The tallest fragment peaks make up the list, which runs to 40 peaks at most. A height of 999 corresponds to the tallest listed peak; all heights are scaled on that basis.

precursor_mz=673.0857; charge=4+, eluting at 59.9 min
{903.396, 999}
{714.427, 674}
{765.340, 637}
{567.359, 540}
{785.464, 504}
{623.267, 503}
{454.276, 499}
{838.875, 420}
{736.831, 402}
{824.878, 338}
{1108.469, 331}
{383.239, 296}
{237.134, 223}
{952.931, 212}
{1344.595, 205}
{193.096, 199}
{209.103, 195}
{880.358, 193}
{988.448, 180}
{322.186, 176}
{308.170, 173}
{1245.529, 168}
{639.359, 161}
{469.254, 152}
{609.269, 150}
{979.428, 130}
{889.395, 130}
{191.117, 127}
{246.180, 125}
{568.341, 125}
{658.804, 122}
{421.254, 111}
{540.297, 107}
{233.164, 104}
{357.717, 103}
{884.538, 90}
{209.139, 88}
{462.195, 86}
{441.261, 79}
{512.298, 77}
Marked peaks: a(2)+ (193.10) | internal-AH (209.10) | internal-HV-CO (209.14) | internal-HV (237.13) | y(2)+ (246.18) | internal-AHV (308.17) | internal-LAH (322.19) | y(6)++ (357.72) | y(3)+ (383.24) | internal-LAHV (421.25) | y(4)+ (454.28) | internal-QGFE (462.20) | internal-FLAH (469.25) | y(5)+ (567.36) | b(10)++ (623.27) | y(6)+ (714.43) | b(12)++ (736.83) | b(6)+ (765.34) | y(7)+ (785.46) | b(14)++ (838.88) | b(7)+ (880.36) | y(8)+ (884.54) | b(15)++ (903.40) | b(16)++ (952.93) | b(8)+ (979.43) | b(17)++ (988.45) | b(9)+ (1108.47) | b(10)+ (1245.53) | b(11)+ (1344.60)
Shortlist:
  GYC(+57.02)DRIDVEHVQGFEVAFLAHVK | secure, 99%
Modified residues: carbamidomethylation on C3 | Molecular formula: C121H181N33O35S | Share of listed intensity explained: 85% | Bond coverage: 15 of 22 | Observed mass: 2688.314 Da

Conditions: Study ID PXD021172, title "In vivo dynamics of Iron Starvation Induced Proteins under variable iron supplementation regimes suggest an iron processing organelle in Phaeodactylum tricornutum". The sample was taken from Phaeodactylum tricornutum. Recorded for this sample: material: cells. Enzymatic digestion was performed using trypsin. Instrument: Q Exactive Plus.